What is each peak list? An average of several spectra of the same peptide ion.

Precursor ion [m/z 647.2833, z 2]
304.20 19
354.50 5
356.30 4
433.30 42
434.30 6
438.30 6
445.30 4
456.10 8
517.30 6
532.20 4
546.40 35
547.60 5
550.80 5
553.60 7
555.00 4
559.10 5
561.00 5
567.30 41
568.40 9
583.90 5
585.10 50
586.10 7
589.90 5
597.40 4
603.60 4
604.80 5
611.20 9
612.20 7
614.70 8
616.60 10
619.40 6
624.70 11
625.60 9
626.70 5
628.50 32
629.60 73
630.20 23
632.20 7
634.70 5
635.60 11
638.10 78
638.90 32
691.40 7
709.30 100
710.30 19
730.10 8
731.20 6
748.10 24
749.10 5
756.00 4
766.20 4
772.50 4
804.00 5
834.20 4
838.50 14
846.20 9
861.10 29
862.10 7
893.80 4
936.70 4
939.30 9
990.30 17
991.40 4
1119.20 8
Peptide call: E[Glu->pyro-Glu]DQTEYLEER
Estimated confidence: firm
Formula: C54H80N14O23
Bonds covered: 7 of 9
Stretches of unproven order: E1-Q3
What each peak is: y5+ 709.30 | parent-H2O++ 638.10 | b5+ 585.10 | y3+ 433.30 | y4+ 546.40 | b7+ 861.10 | b6+ 748.10 | y5+ iso1 710.30 | y2+ 304.20 | b8+ 990.30 | y6+ 838.50 | y7+ 939.30 | b9+ 1119.20 | b4+ 456.10 | b6-H2O+ 730.10 | b7+ iso1 862.10 | b5+ iso1 586.10 | y3+ iso1 434.30 | y4+ iso1 547.60 | b6+ iso1 749.10 | b8+ iso1 991.40

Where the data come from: The sample comes from Rattus norvegicus. Frag. method: CID. Low-resolution MS/MS; allow 0.5 m/z on fragment masses.